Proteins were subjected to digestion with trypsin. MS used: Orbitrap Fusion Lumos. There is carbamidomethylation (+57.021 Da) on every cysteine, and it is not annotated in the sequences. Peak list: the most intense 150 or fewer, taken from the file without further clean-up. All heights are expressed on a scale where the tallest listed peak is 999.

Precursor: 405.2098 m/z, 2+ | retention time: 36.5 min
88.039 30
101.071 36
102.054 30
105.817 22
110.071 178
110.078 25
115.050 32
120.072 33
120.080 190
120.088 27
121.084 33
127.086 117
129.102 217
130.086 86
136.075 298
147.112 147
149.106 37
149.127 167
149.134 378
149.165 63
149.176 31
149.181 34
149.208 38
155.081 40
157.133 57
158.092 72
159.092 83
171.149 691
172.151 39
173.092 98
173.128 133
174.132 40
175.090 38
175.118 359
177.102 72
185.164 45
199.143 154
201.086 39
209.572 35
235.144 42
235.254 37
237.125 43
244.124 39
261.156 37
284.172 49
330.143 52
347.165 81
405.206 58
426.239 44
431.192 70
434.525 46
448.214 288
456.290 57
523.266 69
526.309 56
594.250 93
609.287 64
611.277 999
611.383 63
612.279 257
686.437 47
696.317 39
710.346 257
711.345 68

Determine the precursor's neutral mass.
The neutral mass is 808.405 Da, from (m/z − 1.00728) × 2.

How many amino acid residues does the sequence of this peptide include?
A total of 7 residues.

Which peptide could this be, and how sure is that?
VVYTGDR
Estimated probability: 99%

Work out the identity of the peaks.
175.118,y1
347.165,y3
448.214,y4
611.277,y5
710.346,y6
199.143,b2
158.092,y1-17
330.143,y3-17
431.192,y4-17
594.250,y5-17
171.149,a2
88.039,imm(D)
136.075,imm(Y)
172.151,a2 M+1
612.279,y5 M+1
711.345,y6 M+1

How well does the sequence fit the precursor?
Error in ppm: -3.5 (calculated m/z 405.2112).